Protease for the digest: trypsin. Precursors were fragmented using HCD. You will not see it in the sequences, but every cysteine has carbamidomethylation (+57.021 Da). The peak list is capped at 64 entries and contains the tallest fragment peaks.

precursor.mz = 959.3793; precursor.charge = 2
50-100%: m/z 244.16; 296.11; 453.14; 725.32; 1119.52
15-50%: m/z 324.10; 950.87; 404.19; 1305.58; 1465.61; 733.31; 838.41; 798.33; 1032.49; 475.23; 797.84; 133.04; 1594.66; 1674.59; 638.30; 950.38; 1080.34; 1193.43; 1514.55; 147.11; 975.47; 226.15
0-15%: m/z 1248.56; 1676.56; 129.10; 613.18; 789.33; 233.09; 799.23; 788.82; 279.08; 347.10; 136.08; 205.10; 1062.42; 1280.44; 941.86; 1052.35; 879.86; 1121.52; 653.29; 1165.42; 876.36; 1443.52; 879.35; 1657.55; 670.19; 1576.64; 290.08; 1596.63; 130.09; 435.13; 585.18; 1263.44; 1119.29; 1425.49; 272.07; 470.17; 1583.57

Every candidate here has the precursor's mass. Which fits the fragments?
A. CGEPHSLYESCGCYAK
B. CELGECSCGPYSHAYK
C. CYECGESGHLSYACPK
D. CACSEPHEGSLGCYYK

C, peptide CYECGESGHLSYACPK.

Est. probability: 99%
Fragment ions: 129.10 y1-H2O; 130.09 y1-NH3; 133.04 a1; 136.08 imm Y; 147.11 y1; 226.15 y2-H2O; 244.16 y2; 272.07 int EC-H2O; 290.08 int EC; 296.11 a2; 324.10 b2; 347.10 int ECG; 404.19 y3; 435.13 b3-H2O; 453.14 b3; 475.23 y4; 585.18 a4; 613.18 b4; 638.30 y5; 653.29 y12++; 670.19 b5; 725.32 y6; 733.31 y13++; 788.82 y14-H2O++; 789.33 y14-NH3++; 797.84 y14++; 798.33 y14++ isotope; 799.23 b6; 838.41 y7; 950.38 p-H2O++; 950.87 p-NH3++; 975.47 y8; 1032.49 y9; 1052.35 a9; 1080.34 b9; 1119.52 y10; 1193.43 b10; 1248.56 y11; 1305.58 y12; 1443.52 b12; 1465.61 y13; 1514.55 b13; 1576.64 y14-H2O; 1594.66 y14; 1674.59 b14